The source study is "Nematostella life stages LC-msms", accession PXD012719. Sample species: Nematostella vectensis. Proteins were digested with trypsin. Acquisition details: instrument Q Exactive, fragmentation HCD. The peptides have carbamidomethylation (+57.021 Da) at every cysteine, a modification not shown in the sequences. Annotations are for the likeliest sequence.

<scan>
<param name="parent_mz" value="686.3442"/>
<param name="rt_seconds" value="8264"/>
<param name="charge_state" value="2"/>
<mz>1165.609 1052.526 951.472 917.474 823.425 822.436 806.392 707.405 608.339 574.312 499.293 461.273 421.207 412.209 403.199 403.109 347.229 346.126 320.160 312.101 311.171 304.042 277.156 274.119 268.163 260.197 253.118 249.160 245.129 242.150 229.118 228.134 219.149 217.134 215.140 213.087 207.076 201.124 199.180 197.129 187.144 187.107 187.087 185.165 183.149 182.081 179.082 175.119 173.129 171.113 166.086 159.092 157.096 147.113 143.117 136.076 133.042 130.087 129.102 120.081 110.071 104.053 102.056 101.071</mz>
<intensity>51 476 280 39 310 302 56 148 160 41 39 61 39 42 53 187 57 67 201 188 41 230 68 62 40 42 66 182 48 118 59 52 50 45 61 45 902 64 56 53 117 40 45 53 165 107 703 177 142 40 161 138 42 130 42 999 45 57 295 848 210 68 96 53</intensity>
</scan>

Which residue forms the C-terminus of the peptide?
Lysine (K).

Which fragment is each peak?
m/z 102.056: immonium E
m/z 120.081: immonium F
m/z 129.102: y1-H2O
m/z 130.087: y1-NH3
m/z 136.076: immonium Y
m/z 147.113: y1
m/z 173.129: internal SL-CO
m/z 179.082: a1
m/z 187.144: internal LT-CO
m/z 197.129: internal LT-H2O
m/z 201.124: internal SL
m/z 207.076: b1
m/z 215.140: internal LT
m/z 260.197: y2
m/z 320.160: b2
m/z 346.126: internal TED
m/z 347.229: y3
m/z 403.199: b3-H2O
m/z 421.207: b3
m/z 461.273: y4
m/z 608.339: y5
m/z 707.405: y6
m/z 822.436: y7
m/z 951.472: y8
m/z 1052.526: y9
m/z 1165.609: y10

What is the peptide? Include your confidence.
(+43.01)-YLTEDVFNSLK - probable

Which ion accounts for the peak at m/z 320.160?
m/z 320.160 is identified as b2, representing the first 2 residues (YL), charge 1+.